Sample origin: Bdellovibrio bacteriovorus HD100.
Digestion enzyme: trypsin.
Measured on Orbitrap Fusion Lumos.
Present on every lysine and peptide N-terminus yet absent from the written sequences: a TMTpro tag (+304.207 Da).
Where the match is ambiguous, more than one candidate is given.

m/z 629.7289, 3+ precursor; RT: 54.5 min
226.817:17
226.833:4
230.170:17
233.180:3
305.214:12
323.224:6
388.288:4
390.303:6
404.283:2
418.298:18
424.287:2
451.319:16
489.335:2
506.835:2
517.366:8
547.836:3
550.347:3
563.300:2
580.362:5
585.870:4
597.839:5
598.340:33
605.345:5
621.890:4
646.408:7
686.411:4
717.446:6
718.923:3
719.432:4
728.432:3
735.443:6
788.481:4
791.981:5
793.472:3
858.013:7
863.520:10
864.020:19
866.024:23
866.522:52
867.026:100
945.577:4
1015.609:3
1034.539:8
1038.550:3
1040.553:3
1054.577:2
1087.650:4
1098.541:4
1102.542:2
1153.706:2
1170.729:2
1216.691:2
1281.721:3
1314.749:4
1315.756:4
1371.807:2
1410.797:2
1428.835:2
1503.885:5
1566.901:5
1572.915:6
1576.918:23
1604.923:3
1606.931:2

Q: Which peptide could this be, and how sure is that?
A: LVEAASKEK, probability 99%

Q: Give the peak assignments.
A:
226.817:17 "?"
226.833:4 "?"
230.170:17 "?"
233.180:3 "?"
305.214:12 "tag ion"
323.224:6 "?"
388.288:4 "?"
390.303:6 "a1"
404.283:2 "?"
418.298:18 "b1"
424.287:2 "?"
451.319:16 "y1"
489.335:2 "?"
506.835:2 "y3(2+)"
517.366:8 "b2"
547.836:3 "?"
550.347:3 "y4(2+)"
563.300:2 "?"
580.362:5 "y2"
585.870:4 "y5(2+)"
597.839:5 "?"
598.340:33 "?"
605.345:5 "?"
621.890:4 "?"
646.408:7 "b3"
686.411:4 "?"
717.446:6 "b4"
718.923:3 "?"
719.432:4 "?"
728.432:3 "?"
735.443:6 "y8(2+)"
788.481:4 "b5"
791.981:5 "?"
793.472:3 "?"
858.013:7 "?"
863.520:10 "?"
864.020:19 "?"
866.024:23 "?"
866.522:52 "?"
867.026:100 "?"
945.577:4 "?"
1015.609:3 "?"
1034.539:8 "?"
1038.550:3 "?"
1040.553:3 "?"
1054.577:2 "?"
1087.650:4 "?"
1098.541:4 "?"
1102.542:2 "?"
1153.706:2 "y5-17"
1170.729:2 "y5"
1216.691:2 "?"
1281.721:3 "?"
1314.749:4 "?"
1315.756:4 "?"
1371.807:2 "?"
1410.797:2 "?"
1428.835:2 "?"
1503.885:5 "?"
1566.901:5 "?"
1572.915:6 "?"
1576.918:23 "?"
1604.923:3 "?"
1606.931:2 "?"

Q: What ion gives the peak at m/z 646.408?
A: m/z: 646.408 | Ion: b3 | Description: the first 3 residues (LVE), charge 1+